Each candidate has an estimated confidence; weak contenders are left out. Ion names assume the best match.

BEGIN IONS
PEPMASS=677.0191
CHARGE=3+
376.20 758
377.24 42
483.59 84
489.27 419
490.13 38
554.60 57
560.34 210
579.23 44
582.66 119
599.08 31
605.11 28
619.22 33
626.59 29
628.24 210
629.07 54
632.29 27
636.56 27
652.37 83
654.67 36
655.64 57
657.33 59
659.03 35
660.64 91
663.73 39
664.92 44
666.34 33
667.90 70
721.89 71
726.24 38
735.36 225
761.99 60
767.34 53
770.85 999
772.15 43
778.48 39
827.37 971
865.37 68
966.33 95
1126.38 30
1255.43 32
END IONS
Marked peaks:
| m/z | ion |
|---|---|
| 376.20 | y1 |
| 377.24 | y1 isotope |
| 483.59 | b6++ |
| 489.27 | y2 |
| 490.13 | y2 isotope |
| 560.34 | y3 |
| 579.23 | b8-H3PO4++ |
| 582.66 | y8++ |
| 619.22 | b8-H2O++ |
| 628.24 | b8++ |
| 657.33 | y4-H2O |
| 721.89 | b11-H3PO4++ |
| 726.24 | b10-H2O++ |
| 735.36 | b10++ or b4-NH3 |
| 767.34 | b5-H3PO4 |
| 770.85 | b11++ |
| 827.37 | b12++ |
| 865.37 | b5 |
| 966.33 | b6 |
| 1126.38 | b7 |
| 1255.43 | b8 |
Peptide: [+229.1629]-QVQS[+79.9663]LTC[+57.0215]EVDALK[+229.1629] 95%
Modified residues: a TMT 6/10/11-plex tag on the N-terminus, phosphorylation on S4, carbamidomethylation on C7 and a TMT 6/10/11-plex tag on K13
Protein's organism: Homo sapiens
Neutral mass: 2028.035 Da

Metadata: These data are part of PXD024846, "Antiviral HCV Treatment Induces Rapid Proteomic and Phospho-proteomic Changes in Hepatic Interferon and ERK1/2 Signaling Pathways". The sample was taken from Homo sapiens. Sample details: material: liver biopsy; clinical group: chronic hepatitis C virus infection; treatment: before and after direct-acting antiviral therapy mixed in TMT plex. The spectra were recorded on Orbitrap Fusion. Fragment masses are of low resolution, good to about 0.5 m/z.